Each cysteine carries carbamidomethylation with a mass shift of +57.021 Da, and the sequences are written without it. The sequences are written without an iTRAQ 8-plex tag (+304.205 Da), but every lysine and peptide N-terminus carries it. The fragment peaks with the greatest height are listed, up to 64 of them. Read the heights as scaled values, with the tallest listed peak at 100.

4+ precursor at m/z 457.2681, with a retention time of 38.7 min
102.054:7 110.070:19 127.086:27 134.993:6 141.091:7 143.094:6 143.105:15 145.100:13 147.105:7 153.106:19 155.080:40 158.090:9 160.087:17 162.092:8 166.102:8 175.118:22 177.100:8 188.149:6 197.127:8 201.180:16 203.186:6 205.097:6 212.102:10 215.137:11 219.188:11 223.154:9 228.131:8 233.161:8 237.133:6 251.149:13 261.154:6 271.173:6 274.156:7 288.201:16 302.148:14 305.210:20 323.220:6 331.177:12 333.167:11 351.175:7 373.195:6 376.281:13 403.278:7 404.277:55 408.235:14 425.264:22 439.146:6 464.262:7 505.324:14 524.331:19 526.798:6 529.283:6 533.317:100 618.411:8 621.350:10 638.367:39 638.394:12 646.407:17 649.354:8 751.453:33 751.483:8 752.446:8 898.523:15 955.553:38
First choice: VEIAGPGFINVHLR
Confidence: 99%
Not ruled out: -
PTMs: only the fixed ones
Share of listed intensity explained: 71%
Backbone bonds with an ion: 12 of 13
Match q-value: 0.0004
Protein: Arginine--tRNA ligase, cytoplasmic (Rars1, Q9D0I9)
Location: 154-167
Species: Mus musculus
Neutral mass: 1825.043 Da
Labelled peaks:
mz,ion
175.118,y1
288.201,y2
425.264,y3
524.331,y4
638.367,y5
751.453,y6
898.523,y7
955.553,y8
526.798,y9++
404.277,b1
533.317,b2
646.407,b3
158.090,y1-NH3
271.173,y2-NH3
408.235,y3-NH3
621.350,y5-NH3
376.281,a1
505.324,a2
618.411,a3
127.086,GP-CO internal
155.080,GP internal
177.100,GF-CO internal
205.097,GF internal
212.102,GPG internal
223.154,HL-CO internal
228.131,IN internal
237.133,VH internal
251.149,HL internal
302.148,PGF internal
351.175,NVH internal
464.262,INVH internal
102.054,imm(E)
110.070,imm(H)
305.210,intact tag

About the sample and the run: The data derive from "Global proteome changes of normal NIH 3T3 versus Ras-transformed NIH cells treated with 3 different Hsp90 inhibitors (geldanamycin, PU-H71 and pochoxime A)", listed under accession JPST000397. The sample originates from Mus musculus. Sample details: material: cultured fibroblast cells; time: 24 h treatment; medium: DMEM with 10% fetal bovine serum; mixed in run: normal NIH-3T3 and Ras-transformed NIH-3T3 cells treated with vehicle (DMSO), geldanamycin, PU-H71 or pochoxime A. Digested with trypsin. Instrument = TripleTOF 5600.